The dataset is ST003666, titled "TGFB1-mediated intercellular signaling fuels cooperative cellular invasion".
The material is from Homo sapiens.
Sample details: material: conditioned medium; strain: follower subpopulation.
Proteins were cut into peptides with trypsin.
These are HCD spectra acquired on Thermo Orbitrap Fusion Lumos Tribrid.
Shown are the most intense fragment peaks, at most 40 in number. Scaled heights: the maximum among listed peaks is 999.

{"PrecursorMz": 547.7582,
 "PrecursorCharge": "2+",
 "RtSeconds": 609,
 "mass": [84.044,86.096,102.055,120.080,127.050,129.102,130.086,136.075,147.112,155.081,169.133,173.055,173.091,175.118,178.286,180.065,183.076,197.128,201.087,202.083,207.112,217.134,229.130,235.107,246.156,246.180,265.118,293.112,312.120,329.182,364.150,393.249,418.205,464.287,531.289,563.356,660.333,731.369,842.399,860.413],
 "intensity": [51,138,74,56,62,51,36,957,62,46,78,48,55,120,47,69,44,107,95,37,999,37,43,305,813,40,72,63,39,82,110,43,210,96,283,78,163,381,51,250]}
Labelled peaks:
175.118 y1 +R
246.156 y2 +A
418.205 y4 +GD
531.289 y5 +L
660.333 y6 +E
731.369 y7 +A
860.413 y8 +E
235.107 b2 +AY
364.150 b3 +E
229.130 y2-NH3
842.399 y8-H2O
207.112 a2
173.055 int. GD
173.091 int. EA-CO
183.076 int. EA-H2O
201.087 int. EA
265.118 int. YE-CO
293.112 int. YE
84.044 immonium E-H2O
86.096 immonium L/I
102.055 immonium E
136.075 immonium Y
Peptide candidates:
1. AYEAELGDAR (99%)
PTMs: none
Formula: C46H71N13O18
Calculated mass: 1093.5040 Da
Precursor error: -2.0 ppm
Share of listed intensity explained: 83%
Source protein: Prelamin-A/C (LMNA, P02545)
Protein positions: 80-89
Neutral mass: 1093.502 Da
Peptide ends: one end was not made by the enzyme
Stretches of unproven order: A1-Y2, G7-D8